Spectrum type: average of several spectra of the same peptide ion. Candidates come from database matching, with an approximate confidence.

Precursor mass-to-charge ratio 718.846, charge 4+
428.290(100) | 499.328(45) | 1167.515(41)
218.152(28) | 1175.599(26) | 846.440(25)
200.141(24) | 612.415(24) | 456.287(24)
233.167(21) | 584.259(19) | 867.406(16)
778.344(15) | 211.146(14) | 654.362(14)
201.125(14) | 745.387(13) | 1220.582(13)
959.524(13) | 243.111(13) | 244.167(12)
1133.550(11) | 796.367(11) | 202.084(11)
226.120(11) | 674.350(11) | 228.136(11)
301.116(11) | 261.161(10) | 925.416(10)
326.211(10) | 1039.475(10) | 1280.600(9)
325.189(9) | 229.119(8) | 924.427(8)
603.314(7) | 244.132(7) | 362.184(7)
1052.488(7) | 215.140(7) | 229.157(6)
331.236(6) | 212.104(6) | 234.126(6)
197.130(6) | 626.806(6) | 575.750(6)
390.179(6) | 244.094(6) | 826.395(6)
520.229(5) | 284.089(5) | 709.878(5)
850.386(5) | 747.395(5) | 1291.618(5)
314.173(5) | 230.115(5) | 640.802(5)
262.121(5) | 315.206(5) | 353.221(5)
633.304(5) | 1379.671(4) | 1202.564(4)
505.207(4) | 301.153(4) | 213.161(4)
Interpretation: GANFDKYAGQDIVSNASCTTNCLAPLAK (0.99)
Formula: C122H194N34O42S2; Calculated monoisotopic mass: 2871.3531 Da; Explained intensity: 61%; Protein match: Glyceraldehyde-3-phosphate dehydrogenase A (gapA, P0A9B2); Taxon: Escherichia coli
Annotation: {"y2": 218.152, "y3": 331.236, "y4": 428.290, "y5": 499.328, "y6": 612.415, "b3": 243.111, "b4": 390.179, "b5": 505.207, "b6": 633.304, "b7": 796.367, "b8": 867.406, "b9": 924.427, "b10": 1052.488, "b11": 1167.515, "b11^2": 584.259, "b12": 1280.600, "b12^2": 640.802, "b13": 1379.671, "b16^2": 826.395, "y2-18": 200.141, "y2-17": 201.125, "y23-18^2": 1175.599, "b8-17": 850.386, "b11-17^2": 575.750, "a4": 362.184, "SN internal": 202.084, "PL internal": 211.146, "IV internal": 213.161, "DI internal": 229.119, "NF-28 internal": 234.126, "QD internal": 244.094, "DK internal": 244.132, "NF internal": 262.121, "GQD internal": 301.116, "VSN internal": 301.153, "APLA internal": 353.221}

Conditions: The specimen is from Escherichia coli. Frag. method: HCD.